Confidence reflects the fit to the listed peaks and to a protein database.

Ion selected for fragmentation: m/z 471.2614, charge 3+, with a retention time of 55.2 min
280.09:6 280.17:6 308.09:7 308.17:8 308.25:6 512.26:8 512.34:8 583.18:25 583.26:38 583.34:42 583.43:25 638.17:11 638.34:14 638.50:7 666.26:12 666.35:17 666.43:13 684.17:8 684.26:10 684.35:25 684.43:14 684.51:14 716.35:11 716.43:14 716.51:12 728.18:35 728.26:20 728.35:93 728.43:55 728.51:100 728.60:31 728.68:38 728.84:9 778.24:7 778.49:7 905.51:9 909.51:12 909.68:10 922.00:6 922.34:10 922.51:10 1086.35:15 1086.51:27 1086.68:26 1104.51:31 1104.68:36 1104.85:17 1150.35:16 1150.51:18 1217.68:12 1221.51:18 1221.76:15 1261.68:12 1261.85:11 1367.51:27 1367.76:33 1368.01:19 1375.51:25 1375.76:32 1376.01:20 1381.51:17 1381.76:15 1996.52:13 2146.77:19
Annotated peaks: y6 = 728.51 | y10 = 1104.68 | y11 +I = 1217.68 | b2 +H(cam)I = 308.17 | b4 +GF = 512.26 | b5 +A = 583.34 | b6 +T = 684.35 | y10-18 = 1086.68 | b6-18 = 666.35 | a2 = 280.09
Candidate peptides:
1. H(cam)IGFATPDQLKK, doubtful
2. (cam)-HIGFATPDQLKK, doubtful
Observed mass: 1410.762 Da

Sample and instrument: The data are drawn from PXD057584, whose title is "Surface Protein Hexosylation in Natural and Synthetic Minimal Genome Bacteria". The study's record names Mycoplasmoides genitalium G37 and Mycoplasma mycoides subsp. capri str. GM12. Digested with trypsin. Tandem mass spectra were obtained on LTQ Orbitrap Velos Pro. Fragment masses are of low resolution, good to about 0.5 m/z.